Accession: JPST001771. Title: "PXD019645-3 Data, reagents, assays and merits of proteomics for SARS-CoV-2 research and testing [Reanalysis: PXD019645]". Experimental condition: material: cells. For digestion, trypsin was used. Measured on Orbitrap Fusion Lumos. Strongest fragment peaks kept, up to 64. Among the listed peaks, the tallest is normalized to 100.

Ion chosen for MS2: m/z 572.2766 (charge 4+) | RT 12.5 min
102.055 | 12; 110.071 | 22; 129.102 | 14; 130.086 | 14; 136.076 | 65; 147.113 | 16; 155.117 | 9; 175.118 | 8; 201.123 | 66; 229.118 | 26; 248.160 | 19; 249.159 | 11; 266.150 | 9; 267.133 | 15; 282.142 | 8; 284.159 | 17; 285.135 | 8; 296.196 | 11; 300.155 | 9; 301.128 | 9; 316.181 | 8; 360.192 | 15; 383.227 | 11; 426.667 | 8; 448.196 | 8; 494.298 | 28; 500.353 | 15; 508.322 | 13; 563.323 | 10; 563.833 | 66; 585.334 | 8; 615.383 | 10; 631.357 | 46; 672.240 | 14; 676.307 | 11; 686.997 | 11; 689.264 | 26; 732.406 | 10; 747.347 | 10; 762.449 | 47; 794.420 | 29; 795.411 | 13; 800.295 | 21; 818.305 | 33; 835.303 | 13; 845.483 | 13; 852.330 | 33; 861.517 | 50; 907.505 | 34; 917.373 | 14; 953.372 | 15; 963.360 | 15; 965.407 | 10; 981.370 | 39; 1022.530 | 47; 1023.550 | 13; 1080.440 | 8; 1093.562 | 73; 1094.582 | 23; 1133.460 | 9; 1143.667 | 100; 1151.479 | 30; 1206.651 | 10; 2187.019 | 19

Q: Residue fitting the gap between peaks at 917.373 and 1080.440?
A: The spacing of 163.067 matches tyrosine (Y), whose residue mass is 163.063.

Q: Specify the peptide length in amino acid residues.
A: A total of 18 residues.

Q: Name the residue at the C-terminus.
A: K (lysine).

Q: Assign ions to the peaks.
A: 147.113: y1, 248.160: y2, 494.298: y4, 631.357: y5, 316.181: y5^2+, 794.420: y6, 907.505: y7, 1022.530: y8, 1093.562: y9, 1206.651: y10, 2187.019: y17, 229.118: b2, 917.373: b7, 1080.440: b8, 129.102: y1-H2O, 130.086: y1-NH3, 201.123: a2, 300.155: int. LAD, 448.196: int. YHF, 102.055: imm E, 110.071: imm H, 136.076: imm Y

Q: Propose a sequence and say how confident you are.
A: VEQC[Carbamidomethyl]RDEYLADLYHFVTK
Certainty: firm, 99%

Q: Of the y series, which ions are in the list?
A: y1, y2, y4, y5, y6, y7, y8, y9, y10 and y17.

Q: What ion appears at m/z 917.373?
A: Ion: b7. m/z: 917.373. Corresponds to the first 7 residues (VEQCRDE), charge 1+.

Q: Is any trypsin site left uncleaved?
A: Yes, 1: after R5.

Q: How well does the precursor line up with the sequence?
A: The error is -0.6 ppm relative to the theoretical m/z of 572.2769.